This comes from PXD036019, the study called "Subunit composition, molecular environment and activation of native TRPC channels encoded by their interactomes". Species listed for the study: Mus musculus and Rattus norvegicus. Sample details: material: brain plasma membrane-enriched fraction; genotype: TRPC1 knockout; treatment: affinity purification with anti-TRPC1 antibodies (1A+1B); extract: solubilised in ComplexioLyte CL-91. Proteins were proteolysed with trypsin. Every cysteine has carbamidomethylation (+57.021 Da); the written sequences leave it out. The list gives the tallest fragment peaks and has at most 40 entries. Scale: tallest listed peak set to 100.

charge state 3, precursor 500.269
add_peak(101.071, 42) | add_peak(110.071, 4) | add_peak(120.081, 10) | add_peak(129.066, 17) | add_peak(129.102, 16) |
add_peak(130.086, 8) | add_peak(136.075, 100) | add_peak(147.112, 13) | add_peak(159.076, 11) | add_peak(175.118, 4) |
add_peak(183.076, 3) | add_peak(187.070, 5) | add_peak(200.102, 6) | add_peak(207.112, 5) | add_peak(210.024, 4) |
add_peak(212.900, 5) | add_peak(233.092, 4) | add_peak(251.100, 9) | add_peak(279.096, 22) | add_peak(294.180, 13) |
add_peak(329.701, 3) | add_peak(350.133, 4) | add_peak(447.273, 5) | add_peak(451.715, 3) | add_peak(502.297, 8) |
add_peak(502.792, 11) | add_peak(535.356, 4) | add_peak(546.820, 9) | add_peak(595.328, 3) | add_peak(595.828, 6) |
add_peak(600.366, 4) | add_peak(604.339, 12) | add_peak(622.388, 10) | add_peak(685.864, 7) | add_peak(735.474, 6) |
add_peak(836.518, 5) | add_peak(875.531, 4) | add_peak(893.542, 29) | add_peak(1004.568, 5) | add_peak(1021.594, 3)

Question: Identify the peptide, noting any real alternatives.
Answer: GAYDAQGTLSKIFK
Confidence in the match: firm, 99%

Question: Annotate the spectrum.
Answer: a2 (101.071), Imm-F (120.081), b2 (129.066), y1-H2O (129.102), y1-NH3 (130.086), Imm-Y (136.075), y1 (147.112), int GT (159.076), int DA (187.070), int AQ (200.102), int YD-CO (251.100), int YD (279.096), y2 (294.180), int AYD (350.133), y8^2 (447.273), y9-H2O^2 (502.297), y9-NH3^2 (502.792), y4 (535.356), y10^2 (546.820), y11-H2O^2 (595.328), y11-NH3^2 (595.828), y11^2 (604.339), y5 (622.388), y12^2 (685.864), y6 (735.474), y7 (836.518), y8-H2O (875.531), y8 (893.542), y9-NH3 (1004.568), y9 (1021.594)

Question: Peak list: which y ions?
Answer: y1, y2, y4, y5, y6, y7, y8, y9, y10, y11 and y12.

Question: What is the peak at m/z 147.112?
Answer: The ion y1 gives the peak at m/z 147.112; it corresponds to the last residue (K), charge 1+.

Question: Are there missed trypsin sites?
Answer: 1 left uncut: after K11.